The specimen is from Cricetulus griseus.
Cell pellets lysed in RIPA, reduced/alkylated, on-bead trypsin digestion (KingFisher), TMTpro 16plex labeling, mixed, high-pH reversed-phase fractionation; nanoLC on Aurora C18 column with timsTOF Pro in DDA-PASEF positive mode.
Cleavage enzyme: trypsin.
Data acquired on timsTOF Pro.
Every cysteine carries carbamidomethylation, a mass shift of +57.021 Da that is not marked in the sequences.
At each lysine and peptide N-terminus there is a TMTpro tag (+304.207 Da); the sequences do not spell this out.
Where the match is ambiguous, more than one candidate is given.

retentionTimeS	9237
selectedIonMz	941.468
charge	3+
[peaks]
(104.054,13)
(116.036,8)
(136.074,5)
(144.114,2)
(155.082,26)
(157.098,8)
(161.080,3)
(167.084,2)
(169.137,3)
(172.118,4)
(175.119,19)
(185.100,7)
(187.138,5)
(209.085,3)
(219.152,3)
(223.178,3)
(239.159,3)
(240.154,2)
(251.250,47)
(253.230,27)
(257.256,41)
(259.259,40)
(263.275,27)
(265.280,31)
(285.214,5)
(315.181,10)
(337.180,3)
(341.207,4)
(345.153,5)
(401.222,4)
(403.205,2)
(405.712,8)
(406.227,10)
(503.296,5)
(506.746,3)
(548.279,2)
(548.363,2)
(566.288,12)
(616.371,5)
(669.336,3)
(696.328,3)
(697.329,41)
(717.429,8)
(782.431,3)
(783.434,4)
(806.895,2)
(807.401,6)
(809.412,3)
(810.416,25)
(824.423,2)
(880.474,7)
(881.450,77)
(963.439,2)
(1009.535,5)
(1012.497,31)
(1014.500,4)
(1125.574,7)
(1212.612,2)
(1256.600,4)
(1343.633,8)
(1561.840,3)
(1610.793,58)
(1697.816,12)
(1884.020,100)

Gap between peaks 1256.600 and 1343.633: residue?
The gap comes to 87.033. The residue that fits is serine (S), residue mass 87.032.

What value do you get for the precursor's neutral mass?
In daltons, 2821.382, from (m/z − 1.00728) × 3.

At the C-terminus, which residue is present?
Arginine, written R.

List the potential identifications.
* TCMIAMISPGISSCEYTLNTLR (99%)

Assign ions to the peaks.
- 104.054: immonium M
- 136.074: immonium Y
- 155.082: internal PG
- 175.119: y1+
- 503.296: y4+
- 548.279: b2-H2O+
- 566.288: b2+
- 616.371: y5+
- 669.336: a3+
- 697.329: b3+
- 717.429: y6+
- 810.416: b4+
- 880.474: y7+
- 881.450: b5+
- 1009.535: y8+
- 1012.497: b6+
- 1125.574: b7+
- 1212.612: b8+
- 1256.600: y10+
- 1343.633: y11+
- 1610.793: y14+
- 1697.816: y15+

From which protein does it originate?
Kinesin-like protein KIF2C (KIF2C, P70096), residues 553 to 574.

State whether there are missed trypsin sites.
Missed sites: 0.